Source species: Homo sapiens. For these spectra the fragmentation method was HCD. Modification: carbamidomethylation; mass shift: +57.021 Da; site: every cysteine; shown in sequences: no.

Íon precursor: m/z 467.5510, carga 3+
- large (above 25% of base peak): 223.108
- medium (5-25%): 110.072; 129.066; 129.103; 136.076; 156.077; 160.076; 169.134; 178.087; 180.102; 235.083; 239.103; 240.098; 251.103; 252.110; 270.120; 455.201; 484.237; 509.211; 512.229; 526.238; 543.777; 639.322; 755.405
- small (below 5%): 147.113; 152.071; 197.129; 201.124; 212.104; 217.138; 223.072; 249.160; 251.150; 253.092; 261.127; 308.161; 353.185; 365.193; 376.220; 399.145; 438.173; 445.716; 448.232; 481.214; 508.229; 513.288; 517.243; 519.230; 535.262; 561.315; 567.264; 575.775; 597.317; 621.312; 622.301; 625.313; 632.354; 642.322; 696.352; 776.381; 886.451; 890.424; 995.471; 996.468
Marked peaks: 156.077 = y1 +H, 270.120 = y2 +N, 455.201 = y4 +GQ, 526.238 = y5 +A, 639.322 = y6 +L, 776.381 = y7 +H, 890.424 = y8 +N, 445.716 = y8²⁺, 519.230 = y9²⁺ +M[+15.9949], 575.775 = y10²⁺ +L, 251.103 = b2 +SY, 252.110 = y2-H2O, 253.092 = y2-NH3, 438.173 = y4-NH3, 509.211 = y5-NH3, 622.301 = y6-NH3, 543.777 = y10-CH4SO²⁺, 567.264 = y10-NH3²⁺, 223.108 = a2, 129.066 = internal AG, 251.150 = internal HL, 261.127 = internal LM[+15.9949], 365.193 = internal NHL, 399.145 = internal M[+15.9949]NH, 512.229 = internal LM[+15.9949]NH, 110.072 = Imm-H, 136.076 = Imm-Y
Leading candidate: SYLM[+15.9949]NHLAGQNH
Estimated probability: 99%
PTMs: oxidation on M4; Error: +0.6 ppm; Matched intensity: 66%